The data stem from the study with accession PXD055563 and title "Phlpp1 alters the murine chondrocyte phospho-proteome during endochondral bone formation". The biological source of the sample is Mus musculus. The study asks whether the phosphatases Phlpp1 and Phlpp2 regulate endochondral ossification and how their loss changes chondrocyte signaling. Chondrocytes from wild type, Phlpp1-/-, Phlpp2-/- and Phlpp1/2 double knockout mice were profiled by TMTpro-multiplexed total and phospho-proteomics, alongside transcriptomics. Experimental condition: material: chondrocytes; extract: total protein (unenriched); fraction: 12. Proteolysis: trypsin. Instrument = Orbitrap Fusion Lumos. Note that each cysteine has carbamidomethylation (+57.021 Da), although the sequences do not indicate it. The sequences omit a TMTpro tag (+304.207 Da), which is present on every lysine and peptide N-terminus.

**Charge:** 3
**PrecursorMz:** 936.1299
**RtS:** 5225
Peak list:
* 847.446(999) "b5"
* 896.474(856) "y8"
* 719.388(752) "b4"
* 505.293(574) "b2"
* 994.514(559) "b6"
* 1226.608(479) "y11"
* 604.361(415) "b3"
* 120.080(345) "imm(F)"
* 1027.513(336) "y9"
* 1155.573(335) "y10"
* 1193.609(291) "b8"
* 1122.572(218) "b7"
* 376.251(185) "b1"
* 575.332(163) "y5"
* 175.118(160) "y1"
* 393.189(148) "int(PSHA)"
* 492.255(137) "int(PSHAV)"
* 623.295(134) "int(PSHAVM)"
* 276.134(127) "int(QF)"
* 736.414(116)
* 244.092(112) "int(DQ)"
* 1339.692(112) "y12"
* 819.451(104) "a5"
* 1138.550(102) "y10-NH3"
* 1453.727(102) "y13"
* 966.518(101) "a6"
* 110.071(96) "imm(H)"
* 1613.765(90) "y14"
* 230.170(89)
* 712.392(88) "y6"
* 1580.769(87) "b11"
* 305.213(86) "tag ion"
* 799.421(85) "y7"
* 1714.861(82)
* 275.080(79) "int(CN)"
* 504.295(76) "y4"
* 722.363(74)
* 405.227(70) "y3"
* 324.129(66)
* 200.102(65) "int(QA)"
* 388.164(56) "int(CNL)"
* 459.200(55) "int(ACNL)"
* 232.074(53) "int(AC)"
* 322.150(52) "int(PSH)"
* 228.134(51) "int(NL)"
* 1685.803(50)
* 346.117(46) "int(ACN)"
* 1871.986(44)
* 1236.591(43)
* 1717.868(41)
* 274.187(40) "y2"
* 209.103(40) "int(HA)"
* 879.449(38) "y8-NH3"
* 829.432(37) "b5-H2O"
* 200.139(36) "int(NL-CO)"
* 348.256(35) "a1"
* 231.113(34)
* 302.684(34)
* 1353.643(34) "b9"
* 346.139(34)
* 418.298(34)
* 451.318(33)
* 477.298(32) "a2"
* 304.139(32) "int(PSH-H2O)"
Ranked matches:
1. AEVDQFQACNLAQMPSHAVMVR [0.99]
Modifications: only the fixed ones | Molecular formula: C113[13C]7H193N33[15N]2O36S3 | Error: -0.2 ppm | Intensity explained: 92% | Bond coverage: 21 of 21 | Organism: Mus musculus